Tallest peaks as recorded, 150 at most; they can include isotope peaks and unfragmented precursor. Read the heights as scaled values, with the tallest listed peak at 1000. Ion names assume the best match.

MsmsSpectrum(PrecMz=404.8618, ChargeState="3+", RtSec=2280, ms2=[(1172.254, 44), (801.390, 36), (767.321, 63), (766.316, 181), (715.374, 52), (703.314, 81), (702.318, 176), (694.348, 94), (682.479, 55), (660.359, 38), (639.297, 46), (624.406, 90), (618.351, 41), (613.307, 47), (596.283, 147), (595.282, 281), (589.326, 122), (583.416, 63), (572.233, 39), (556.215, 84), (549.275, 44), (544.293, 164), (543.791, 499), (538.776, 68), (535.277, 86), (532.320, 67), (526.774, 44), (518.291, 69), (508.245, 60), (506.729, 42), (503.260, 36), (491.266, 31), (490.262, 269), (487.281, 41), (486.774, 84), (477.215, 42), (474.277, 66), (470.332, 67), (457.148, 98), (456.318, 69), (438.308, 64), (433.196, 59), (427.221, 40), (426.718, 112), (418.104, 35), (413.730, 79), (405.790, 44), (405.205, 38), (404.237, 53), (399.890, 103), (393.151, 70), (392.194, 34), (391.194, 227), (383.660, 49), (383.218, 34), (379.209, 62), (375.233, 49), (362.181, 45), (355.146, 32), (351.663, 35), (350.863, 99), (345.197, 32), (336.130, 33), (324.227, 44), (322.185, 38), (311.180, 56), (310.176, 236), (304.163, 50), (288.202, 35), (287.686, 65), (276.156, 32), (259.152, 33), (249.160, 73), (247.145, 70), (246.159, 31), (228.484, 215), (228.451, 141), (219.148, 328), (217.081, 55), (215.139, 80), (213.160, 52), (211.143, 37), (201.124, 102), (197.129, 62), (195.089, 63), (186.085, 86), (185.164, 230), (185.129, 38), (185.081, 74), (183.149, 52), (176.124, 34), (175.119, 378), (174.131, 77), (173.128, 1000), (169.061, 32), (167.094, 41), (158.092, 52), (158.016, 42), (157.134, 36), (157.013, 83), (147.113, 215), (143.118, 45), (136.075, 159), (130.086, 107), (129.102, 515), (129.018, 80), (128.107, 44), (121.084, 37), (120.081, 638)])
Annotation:
- imm. F, 120.081
- imm. F isotope, 121.084
- y1-18, 129.102
- y1-17, 130.086
- imm. Y, 136.075
- y1, 147.113
- a2, 173.128
- a2 isotope, 174.131
- b2, 201.124
- int FVG, 304.163
- y2, 310.176
- y2 isotope, 311.180
- y6-64^2+, 351.663
- y5^2+, 355.146
- y6^2+, 383.660
- y7^2+, 433.196
- int GHM[+15.9949]D, 457.148
- y8^2+, 506.729
- y4, 572.233
- y6-64, 702.318
- y6, 766.316
- y6 isotope, 767.321
- y7-64, 801.390
What it could be:
- SLFVGHM[+15.9949]DYK 99%
Modifications: oxidation on M7; Molecular formula: C55H81N13O16S; Calculated monoisotopic mass: 1211.5645 Da; Bonds covered: 7 of 9; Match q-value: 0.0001; From protein: GTP-binding protein 4 (GTPBP4, Q9BZE4); Species: Homo sapiens; Observed mass: 1211.564 Da; Order taken from the database: S1-L2, M7-D8
Further peaks fit a co-eluting peptide: KVLPLLK/2 at m/z 405.79, with b4 438.308, y4 470.332, y5 583.416, y6 682.479

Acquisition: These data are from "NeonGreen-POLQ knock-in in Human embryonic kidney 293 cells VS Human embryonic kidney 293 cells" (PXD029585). organism=Homo sapiens. Sample conditions: strain: HEK-293T; material: nuclear extract; extract: mNeonGreen-Trap immunoprecipitation. The proteins had been digested by trypsin. Instrument used: Orbitrap Exploris 480. Fragmentation used: HCD.